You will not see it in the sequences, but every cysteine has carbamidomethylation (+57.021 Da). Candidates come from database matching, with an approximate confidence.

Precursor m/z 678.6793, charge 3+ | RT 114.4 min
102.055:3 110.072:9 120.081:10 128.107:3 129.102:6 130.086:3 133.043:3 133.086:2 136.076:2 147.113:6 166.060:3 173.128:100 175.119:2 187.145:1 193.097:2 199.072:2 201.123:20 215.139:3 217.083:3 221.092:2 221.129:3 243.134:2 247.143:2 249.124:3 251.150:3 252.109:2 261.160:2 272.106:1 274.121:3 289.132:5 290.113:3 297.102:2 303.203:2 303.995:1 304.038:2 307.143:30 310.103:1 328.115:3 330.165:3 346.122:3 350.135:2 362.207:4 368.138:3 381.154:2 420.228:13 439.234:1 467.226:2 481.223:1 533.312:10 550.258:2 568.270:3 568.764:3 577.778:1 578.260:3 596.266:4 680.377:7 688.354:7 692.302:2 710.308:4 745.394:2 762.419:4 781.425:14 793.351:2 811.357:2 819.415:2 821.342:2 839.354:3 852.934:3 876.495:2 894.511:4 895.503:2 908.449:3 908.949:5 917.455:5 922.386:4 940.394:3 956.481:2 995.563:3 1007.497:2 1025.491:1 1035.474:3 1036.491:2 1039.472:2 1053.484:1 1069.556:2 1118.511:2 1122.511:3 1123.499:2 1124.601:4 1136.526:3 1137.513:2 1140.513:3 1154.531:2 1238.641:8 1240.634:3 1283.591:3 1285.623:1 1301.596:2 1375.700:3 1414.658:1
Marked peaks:
y1: 147.11
y2: 307.14
y3: 420.23
y4: 533.31
y5: 680.38
y6: 781.43
y7: 894.51
y8: 995.56
y9: 1124.60
y10: 1238.64
y11: 1375.70
y11^2+: 688.35
y14^2+: 852.93
y15^2+: 917.46
b2: 201.12
b3: 330.17
b9: 1039.47
b10: 1140.51
y1-H2O: 129.10
y1-NH3: 130.09
y2-H2O: 289.13
y2-NH3: 290.11
y7-H2O: 876.50
y15-H2O^2+: 908.45
y15-NH3^2+: 908.95
b10-H2O: 1122.51
b10-NH3: 1123.50
a2: 173.13
int. TI-CO: 187.15
int. ES-H2O: 199.07
int. TI: 215.14
int. ES: 217.08
int. TF-CO: 221.13
int. LE: 243.13
int. TF: 249.12
int. LH: 251.15
int. HN: 252.11
int. FL: 261.16
int. LC: 274.12
int. ESE-H2O: 328.12
int. ESE: 346.12
int. ITF: 362.21
int. HNE: 381.15
int. SELH: 467.23
immonium E: 102.06
immonium H: 110.07
immonium F: 120.08
immonium C(cam): 133.04
Best match: SLESELHNETITFLLCK
Chance of being right: 0.99
Mods: only the fixed ones | Formula: C89H144N22O30S | Theoretical neutral mass: 2033.0139 Da | Mass error: +1.0 ppm | Protein match: Magnesium transport protein CorA (corA, A0ABN0BCX2) | Observed mass: 2033.016 Da | Order taken from the database: S1-L2, S4-L6

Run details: Derived from Helicobacter cinaedi CCUG 18818 = ATCC BAA-847. Sample details: strain: ATCC BAA-847. Enzyme: trypsin. The instrument in this experiment was Q Exactive HF.